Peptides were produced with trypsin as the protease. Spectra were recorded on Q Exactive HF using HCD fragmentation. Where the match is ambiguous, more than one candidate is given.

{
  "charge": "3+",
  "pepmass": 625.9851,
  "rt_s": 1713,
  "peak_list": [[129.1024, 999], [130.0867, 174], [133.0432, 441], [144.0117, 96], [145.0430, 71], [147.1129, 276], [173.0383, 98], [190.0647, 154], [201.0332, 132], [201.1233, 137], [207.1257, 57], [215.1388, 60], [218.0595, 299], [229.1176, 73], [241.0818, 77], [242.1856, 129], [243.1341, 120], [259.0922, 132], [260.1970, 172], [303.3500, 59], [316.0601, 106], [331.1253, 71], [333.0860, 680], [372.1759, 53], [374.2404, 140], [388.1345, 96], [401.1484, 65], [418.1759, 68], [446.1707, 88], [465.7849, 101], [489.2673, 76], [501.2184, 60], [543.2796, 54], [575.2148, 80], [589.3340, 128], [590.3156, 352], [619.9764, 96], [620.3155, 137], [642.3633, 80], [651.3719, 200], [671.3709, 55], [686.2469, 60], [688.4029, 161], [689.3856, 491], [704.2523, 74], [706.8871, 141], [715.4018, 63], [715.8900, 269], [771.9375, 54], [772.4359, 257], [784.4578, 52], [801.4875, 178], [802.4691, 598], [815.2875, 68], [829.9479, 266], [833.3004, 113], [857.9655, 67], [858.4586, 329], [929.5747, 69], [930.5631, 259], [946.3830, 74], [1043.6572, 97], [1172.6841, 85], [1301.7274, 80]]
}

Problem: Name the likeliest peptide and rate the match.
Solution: C[Carbamidomethyl]GDLEEELKIVTN[Deamidated]NLK
Chance of being right: 0.90
Next best: C[Carbamidomethyl]GDLEEELKIVTNN[Deamidated]LK (0.05)
Too few site-determining ions to place the modification firmly.

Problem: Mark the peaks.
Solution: 129.1024 (y1-18) | 130.0867 (y1-17) | 133.0432 (a1) | 147.1129 (y1) | 190.0647 (a2) | 201.1233 (int(VT)) | 215.1388 (int(LE-28)) | 218.0595 (b2) | 229.1176 (int(DL)) | 241.0818 (int(EE-18)) | 242.1856 (y2-18) | 243.1341 (int(LE)) | 259.0922 (int(EE)) | 260.1970 (y2) | 331.1253 (int(TN[Deamidated]N)) | 333.0860 (b3) | 372.1759 (int(LEE)) | 374.2404 (y3) | 388.1345 (int(EEE)) | 418.1759 (a4) | 446.1707 (b4) | 465.7849 (y8(2+)) | 489.2673 (y4) | 501.2184 (int(LEEE)) | 575.2148 (b5) | 590.3156 (y5) | 619.9764 (prec-18(3+)) | 620.3155 (prec-17(3+)) | 642.3633 (y11-18(2+)) | 651.3719 (y11(2+)) | 671.3709 (y6-18) | 686.2469 (b6-18) | 689.3856 (y6) | 704.2523 (b6) | 706.8871 (y12-18(2+)) | 715.8900 (y12(2+)) | 772.4359 (y13(2+)) | 784.4578 (y7-18) | 802.4691 (y7) | 815.2875 (b7-18) | 829.9479 (y14(2+)) | 833.3004 (b7) | 858.4586 (y15(2+)) | 930.5631 (y8) | 946.3830 (b8) | 1172.6841 (y10) | 1301.7274 (y11)

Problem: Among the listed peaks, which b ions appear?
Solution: b2, b3, b4, b5, b6, b7 and b8.

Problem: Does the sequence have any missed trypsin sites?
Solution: 1 in total, after K9.

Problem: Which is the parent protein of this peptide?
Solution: Tropomyosin beta chain (TPM2, P07951), residues 190 to 205.